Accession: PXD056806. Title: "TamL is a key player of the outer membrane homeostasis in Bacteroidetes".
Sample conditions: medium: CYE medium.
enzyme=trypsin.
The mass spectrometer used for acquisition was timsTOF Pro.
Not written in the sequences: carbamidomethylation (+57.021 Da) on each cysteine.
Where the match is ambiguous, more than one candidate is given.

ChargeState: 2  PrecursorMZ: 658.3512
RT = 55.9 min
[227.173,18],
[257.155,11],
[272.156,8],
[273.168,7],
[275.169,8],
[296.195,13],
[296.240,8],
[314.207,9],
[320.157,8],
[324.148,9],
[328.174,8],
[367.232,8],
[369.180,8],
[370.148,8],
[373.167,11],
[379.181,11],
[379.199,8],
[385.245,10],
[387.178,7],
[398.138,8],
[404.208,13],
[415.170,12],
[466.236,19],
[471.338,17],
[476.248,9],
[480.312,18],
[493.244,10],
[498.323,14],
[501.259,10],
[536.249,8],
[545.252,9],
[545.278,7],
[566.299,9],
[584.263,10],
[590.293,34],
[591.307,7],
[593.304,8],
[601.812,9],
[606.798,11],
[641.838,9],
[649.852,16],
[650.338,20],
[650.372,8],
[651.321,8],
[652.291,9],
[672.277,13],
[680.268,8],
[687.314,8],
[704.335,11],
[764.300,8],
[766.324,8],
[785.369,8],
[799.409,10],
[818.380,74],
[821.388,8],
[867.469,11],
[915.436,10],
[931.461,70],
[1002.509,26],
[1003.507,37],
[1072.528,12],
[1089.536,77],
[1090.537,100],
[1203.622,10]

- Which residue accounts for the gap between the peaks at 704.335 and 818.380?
  Observed difference: 114.045. Matching residue: asparagine (N). Residue mass: 114.043.

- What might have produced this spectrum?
  LLSAINNWEQK
Confidence: 99%
Competing matches: none close

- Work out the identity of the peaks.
  227.17 -> b2, 275.17 -> y2, 296.20 -> b3-18, 314.21 -> b3, 367.23 -> b4-18, 385.25 -> b4, 404.21 -> y3, 415.17 -> internal NNW, 466.24 -> y7^2, 480.31 -> b5-18, 493.24 -> y8-17^2, 498.32 -> b5, 545.28 -> y9^2, 590.29 -> y4, 593.30 -> y10-17^2, 601.81 -> y10^2, 649.85 -> p-17^2, 687.31 -> y5-17, 704.34 -> y5, 818.38 -> y6, 931.46 -> y7, 1002.51 -> y8, 1089.54 -> y9, 1090.54 -> y9 M+1

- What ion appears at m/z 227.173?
  The ion observed at m/z 227.173 is b2. It represents the first 2 residues (LL), charge 1+.